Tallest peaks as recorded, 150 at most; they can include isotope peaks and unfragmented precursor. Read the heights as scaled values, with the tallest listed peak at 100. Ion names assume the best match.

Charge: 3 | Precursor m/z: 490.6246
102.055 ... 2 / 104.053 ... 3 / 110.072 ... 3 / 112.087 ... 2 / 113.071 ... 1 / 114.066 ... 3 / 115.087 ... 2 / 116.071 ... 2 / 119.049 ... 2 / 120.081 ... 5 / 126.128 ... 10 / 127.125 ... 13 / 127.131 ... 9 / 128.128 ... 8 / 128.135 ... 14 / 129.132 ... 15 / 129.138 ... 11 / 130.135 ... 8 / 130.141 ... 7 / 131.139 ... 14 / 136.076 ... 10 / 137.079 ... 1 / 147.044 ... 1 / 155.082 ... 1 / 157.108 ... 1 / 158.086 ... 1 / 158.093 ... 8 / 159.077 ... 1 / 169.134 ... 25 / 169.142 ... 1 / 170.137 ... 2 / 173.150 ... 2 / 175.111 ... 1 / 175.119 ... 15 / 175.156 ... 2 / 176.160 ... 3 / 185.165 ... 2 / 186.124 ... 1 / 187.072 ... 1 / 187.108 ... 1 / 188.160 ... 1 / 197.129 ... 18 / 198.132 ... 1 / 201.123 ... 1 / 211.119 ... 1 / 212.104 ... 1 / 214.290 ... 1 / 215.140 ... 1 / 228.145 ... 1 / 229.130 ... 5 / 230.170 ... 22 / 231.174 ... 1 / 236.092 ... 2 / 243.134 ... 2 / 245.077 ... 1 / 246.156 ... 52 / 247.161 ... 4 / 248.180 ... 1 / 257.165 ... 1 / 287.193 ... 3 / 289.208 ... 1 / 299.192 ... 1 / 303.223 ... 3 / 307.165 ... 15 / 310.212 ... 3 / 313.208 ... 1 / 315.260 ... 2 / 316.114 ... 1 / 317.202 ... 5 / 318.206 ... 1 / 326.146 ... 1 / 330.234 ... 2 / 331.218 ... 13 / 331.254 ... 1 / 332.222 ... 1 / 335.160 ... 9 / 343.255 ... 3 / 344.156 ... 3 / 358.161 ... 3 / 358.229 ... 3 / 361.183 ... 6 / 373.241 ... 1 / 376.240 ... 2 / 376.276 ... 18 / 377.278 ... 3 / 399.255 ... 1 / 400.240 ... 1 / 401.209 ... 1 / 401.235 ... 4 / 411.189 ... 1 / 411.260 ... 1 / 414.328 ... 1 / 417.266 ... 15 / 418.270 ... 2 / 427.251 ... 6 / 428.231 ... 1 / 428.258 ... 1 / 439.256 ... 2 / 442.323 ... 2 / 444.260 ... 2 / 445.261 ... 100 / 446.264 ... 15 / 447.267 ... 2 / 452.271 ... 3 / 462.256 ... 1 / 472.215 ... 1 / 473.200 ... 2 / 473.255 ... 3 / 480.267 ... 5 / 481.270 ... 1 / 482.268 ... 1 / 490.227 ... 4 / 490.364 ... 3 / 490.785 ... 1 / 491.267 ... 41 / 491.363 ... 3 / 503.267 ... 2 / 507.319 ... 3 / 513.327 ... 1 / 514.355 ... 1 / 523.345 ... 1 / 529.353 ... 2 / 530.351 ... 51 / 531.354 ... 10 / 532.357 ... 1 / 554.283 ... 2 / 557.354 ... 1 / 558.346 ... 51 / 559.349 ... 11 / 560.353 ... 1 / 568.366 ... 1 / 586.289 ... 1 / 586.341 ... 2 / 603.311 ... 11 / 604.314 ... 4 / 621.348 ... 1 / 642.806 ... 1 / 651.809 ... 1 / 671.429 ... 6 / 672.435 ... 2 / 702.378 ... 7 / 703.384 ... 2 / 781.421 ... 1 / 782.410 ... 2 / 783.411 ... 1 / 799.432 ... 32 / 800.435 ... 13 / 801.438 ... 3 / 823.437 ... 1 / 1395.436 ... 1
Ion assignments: 445.261 -> b2, 246.156 -> y2, 530.351 -> a3, 558.346 -> b3, 799.432 -> y7, 169.134 -> internal PV-28, 230.170 -> tag ion, 197.129 -> internal PV, 175.119 -> y1, 417.266 -> a2, 129.132 -> reporter, 446.264 -> b2 M+1, 128.135 -> reporter, 131.139 -> reporter, 127.125 -> reporter, 800.435 -> y7 M+1, 331.218 -> b1, 559.349 -> b3 M+1, 603.311 -> y5, 129.138 -> reporter, 126.128 -> reporter, 531.354 -> a3 M+1, 127.131 -> reporter, 130.135 -> reporter, 128.128 -> reporter, 158.093 -> y1-17, 130.141 -> reporter, 702.378 -> y6, 427.251 -> b2-18, 361.183 -> y3, 671.429 -> b4, 229.130 -> y2-17, 247.161 -> y2 M+1, 604.314 -> y5 M+1, 358.161 -> internal IED, 310.212 -> internal IPV, 344.156 -> y3-17, 801.438 -> y7 M+2, 303.223 -> a1, 554.283 -> internal PVIED, 112.087 -> imm(R-17), 703.384 -> y6 M+1, 782.410 -> y7-17, 170.137 -> internal PV-28 M+1, 102.055 -> imm(E), 473.200 -> y4-17, 418.270 -> a2 M+1, 672.435 -> b4 M+1, 447.267 -> b2 M+2, 439.256 -> internal PVIE, 243.134 -> internal IE, 215.140 -> internal IE-28, 198.132 -> internal PV M+1, 560.353 -> b3 M+2, 245.077 -> internal ED, 532.357 -> a3 M+2, 231.174 -> tag ion M+1, 332.222 -> b1 M+1, 228.145 -> y2-18, 159.077 -> internal DA-28, 316.114 -> internal EDA, 157.108 -> y1-18, 187.072 -> internal DA, 472.215 -> y4-18, 428.231 -> b2-17, 783.411 -> y7-17 M+1, 781.421 -> y7-18, 428.258 -> b2-18 M+1, 586.289 -> y5-17
Assignment: (tmt)-TNIIPVIEDAR
Reliability: 0.98
Could also be: none close
Calculated mass: 1468.8452 Da | Precursor mass error: +4.6 ppm | Share of listed intensity explained: 75% | Bond coverage: 9 of 10 | Precursor neutral mass: 1468.852 Da | Order not fixed by the main ion series: I7-E8

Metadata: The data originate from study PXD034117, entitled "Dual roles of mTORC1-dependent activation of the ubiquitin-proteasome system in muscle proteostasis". Species sampled: Mus musculus. Recorded for this sample: material: skeletal muscle. The protein sample was treated with trypsin for digestion. MS instrument: Q Exactive HF.